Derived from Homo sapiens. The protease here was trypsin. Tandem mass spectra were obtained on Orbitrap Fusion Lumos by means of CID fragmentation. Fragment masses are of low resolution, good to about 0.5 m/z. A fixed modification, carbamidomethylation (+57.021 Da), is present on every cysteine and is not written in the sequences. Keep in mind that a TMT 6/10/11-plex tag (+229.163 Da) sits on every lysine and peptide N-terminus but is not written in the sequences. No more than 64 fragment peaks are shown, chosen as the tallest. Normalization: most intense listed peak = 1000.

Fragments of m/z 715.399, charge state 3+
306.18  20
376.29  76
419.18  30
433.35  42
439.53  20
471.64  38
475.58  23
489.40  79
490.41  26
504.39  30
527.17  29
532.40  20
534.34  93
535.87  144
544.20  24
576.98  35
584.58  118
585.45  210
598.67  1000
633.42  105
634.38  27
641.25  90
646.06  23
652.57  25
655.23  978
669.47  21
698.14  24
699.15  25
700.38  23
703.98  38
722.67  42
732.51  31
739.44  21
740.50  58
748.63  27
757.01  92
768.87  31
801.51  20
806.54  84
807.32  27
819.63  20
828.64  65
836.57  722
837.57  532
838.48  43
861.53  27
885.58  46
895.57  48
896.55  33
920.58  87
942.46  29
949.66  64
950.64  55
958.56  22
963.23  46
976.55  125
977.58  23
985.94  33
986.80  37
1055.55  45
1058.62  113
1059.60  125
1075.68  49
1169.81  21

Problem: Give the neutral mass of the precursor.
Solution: 2143.175 Da, i.e. (m/z − 1.00728) × 3.

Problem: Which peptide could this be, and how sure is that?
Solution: SSSLGSFYHLPSYLK
Confidence in the match: 99%
Alternative assignments: none in contention

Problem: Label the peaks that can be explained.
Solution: 489.40 is y2, 490.41 is y2 isotope, 598.67 is b9 2+, 633.42 is a5, 652.57 is y3, 655.23 is b10 2+, 699.15 is y9 2+, 739.44 is y4, 828.64 is b13 2+, 836.57 is y5, 895.57 is b7, 896.55 is b7 isotope, 949.66 is y6, 1058.62 is b8